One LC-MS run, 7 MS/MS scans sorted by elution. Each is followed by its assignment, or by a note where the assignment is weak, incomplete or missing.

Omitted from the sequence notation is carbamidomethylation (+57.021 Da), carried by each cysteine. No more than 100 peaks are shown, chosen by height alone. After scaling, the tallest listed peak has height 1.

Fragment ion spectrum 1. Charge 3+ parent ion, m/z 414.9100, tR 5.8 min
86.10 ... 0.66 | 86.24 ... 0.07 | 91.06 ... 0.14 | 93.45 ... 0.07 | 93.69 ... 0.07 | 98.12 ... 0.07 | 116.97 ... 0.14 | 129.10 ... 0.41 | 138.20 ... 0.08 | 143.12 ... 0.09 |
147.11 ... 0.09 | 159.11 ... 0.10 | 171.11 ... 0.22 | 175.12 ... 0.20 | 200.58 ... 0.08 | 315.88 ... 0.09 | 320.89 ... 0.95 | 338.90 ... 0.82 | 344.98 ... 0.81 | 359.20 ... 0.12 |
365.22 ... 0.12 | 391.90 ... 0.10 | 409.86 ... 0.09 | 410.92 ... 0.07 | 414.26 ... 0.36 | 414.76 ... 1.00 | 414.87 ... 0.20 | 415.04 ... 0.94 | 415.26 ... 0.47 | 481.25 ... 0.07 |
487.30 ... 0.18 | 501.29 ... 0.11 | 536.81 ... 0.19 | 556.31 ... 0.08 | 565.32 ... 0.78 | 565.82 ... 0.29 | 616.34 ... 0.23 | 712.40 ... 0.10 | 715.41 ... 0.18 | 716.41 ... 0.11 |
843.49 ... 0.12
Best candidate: IGAGSK(me)VEKPSR (prob. 0.80); something else (prob. 0.20)
Annotated peaks:
86.10 → L/I immonium
143.12 → a2
171.11 → b2
175.12 → y1
359.20 → y3
487.30 → y4
501.29 → y9++
536.81 → y10++
556.31 → y11-H2O++
565.32 → y11++
565.82 → y11++ 13C
616.34 → y5
715.41 → y6
716.41 → y6 13C

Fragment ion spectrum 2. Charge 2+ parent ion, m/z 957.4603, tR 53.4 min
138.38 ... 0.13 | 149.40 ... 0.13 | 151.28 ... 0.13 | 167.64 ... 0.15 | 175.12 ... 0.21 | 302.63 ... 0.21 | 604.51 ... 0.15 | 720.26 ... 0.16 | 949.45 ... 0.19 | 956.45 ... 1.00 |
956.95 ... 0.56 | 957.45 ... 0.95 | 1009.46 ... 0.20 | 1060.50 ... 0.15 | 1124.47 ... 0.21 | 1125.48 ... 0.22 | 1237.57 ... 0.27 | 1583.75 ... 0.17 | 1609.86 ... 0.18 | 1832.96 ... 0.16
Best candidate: KAEFAQLDVTDEAGFDR picked at isotope +2 (prob. 0.90)
Protein match: UDP-glucose 4-epimerase (ASPBRDRAFT_190464, A0A1L9UZN8)
Annotated peaks:
175.12 → y1
1009.46 → y9
1124.47 → y10
1125.48 → y10 13C
1237.57 → y11
1583.75 → y14

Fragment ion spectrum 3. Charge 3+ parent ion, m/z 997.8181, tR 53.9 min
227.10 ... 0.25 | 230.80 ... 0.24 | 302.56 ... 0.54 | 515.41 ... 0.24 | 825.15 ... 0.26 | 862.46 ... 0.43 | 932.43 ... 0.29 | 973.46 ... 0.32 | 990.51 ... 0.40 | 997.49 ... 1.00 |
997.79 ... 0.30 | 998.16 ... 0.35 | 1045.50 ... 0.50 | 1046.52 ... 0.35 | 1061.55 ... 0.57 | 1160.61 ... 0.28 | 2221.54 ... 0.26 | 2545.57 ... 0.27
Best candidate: KTEEVSEELPEVDEESVAQLSEETRK picked at isotope +1 (prob. 0.60); something else (prob. 0.40)
Annotated peaks:
862.46 → y7
932.43 → b8
973.46 → y17++
990.51 → y8
1045.50 → b9
1061.55 → y9
1160.61 → y10

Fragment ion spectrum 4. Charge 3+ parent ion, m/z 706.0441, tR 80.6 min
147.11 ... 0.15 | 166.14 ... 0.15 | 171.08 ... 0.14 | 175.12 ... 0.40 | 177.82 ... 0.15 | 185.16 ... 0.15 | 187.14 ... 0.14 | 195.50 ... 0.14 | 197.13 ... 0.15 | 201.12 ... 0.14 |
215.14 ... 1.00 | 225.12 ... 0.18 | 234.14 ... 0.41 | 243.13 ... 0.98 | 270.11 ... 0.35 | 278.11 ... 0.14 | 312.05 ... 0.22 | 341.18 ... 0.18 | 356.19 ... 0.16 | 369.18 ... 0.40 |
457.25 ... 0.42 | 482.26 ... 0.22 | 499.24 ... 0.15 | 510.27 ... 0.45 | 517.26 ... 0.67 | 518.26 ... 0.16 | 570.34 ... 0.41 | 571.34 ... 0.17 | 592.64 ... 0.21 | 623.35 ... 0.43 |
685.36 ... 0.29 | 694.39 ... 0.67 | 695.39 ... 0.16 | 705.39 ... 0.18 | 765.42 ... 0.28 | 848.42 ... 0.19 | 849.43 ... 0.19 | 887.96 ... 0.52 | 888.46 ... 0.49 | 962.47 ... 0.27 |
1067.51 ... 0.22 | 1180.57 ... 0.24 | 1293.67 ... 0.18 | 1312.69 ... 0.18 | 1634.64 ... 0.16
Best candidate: ELVPGDVIIIGEGSVVPADSK with a sodium ion in place of a proton (+21.982 Da) (unlocalised) (prob. 0.40); something else (prob. 0.60)
Annotated peaks:
147.11 → y1
215.14 → a2
225.12 → b2-H2O
234.14 → y2
243.13 → b2
270.11 → internal PGD
369.18 → internal VPGD
482.26 → internal PGDVI
499.24 → y5-H2O
517.26 → y5
518.26 → y5 13C
887.96 → y18++
888.46 → y18++ 13C
1067.51 → y11
1180.57 → y12
1293.67 → y13

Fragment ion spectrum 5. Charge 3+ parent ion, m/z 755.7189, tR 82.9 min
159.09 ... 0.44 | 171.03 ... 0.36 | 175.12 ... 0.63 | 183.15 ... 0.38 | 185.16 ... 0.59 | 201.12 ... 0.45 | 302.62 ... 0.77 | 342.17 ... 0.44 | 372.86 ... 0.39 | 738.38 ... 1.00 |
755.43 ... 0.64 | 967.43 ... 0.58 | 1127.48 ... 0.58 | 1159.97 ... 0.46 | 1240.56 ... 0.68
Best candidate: NNLNPIIFVICNN(deam)GYTIER (prob. 0.80); NNLNPIIFVICN(deam)NGYTIER (prob. 0.10)
Protein match: Pyruvate decarboxylase (ASPBRDRAFT_116396, A0A1L9UWP5)
Annotated peaks under the best match:
175.12 → y1
342.17 → b3
738.38 → y6
967.43 → y8
1127.48 → y9
1240.56 → y10

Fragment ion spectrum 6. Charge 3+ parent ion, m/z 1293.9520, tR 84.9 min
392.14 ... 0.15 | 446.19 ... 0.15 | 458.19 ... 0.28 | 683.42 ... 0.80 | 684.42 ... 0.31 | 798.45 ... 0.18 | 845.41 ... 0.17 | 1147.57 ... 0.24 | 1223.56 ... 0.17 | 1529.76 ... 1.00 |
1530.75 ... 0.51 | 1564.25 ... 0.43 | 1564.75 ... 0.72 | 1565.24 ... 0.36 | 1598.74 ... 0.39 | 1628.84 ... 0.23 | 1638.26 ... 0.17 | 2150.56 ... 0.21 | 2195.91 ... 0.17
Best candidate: NVDEFFPQTEQVAFCTSHIVPGIDFSDDPLLQGR picked at isotope +1 (prob. 0.60); something else (prob. 0.40)
Annotated peaks:
392.14 → internal DEF
458.19 → b4
683.42 → y6
684.42 → y6 13C
798.45 → y7
1147.57 → y10
1529.76 → y14
1564.25 → y28++
1564.75 → y28++ 13C
1565.24 → y28++ 13C2
1598.74 → b28++
1628.84 → y15
1638.26 → b29-H2O++

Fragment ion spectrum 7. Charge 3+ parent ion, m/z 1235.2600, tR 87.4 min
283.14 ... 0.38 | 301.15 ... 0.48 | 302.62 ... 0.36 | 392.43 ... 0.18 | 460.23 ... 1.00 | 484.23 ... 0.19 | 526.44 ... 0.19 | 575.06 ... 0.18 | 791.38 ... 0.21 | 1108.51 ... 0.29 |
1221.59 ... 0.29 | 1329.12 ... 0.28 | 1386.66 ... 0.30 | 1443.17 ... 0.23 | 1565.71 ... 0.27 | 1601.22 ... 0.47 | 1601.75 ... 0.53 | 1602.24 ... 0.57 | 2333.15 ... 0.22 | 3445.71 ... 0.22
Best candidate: VNSISPGYIDTGLSDFVDQ(deam)KTQDLWMSMIPMGR picked at isotope +1 (prob. 0.85); VNSISPGYIDTGLSDFVDQKTQ(deam)DLWMSMIPMGR picked at isotope +1 (prob. 0.05)
Protein match: L-xylulose reductase (ASPBRDRAFT_46084, A0A1L9UB81)
Annotated peaks under the best match:
283.14 → b3-H2O
301.15 → b3
460.23 → y4
484.23 → b5-NH3
791.38 → y7
1108.51 → y9
1221.59 → y10
1329.12 → y23++
1386.66 → y24++
1443.17 → y25++
1565.71 → y13
1601.75 → y28++
1602.24 → y28++ 13C

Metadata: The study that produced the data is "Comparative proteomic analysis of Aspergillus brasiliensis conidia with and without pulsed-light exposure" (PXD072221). The sample is from Aspergillus brasiliensis CBS 101740. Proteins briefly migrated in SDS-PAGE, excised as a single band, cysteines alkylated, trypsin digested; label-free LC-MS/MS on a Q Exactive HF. Conditions of this sample: strain: CBS 101740; material: conidia; treatment: pulsed light; dose: 1.24 J/cm2. The enzyme used for digestion was trypsin. Mass spectrometer: Q Exactive HF.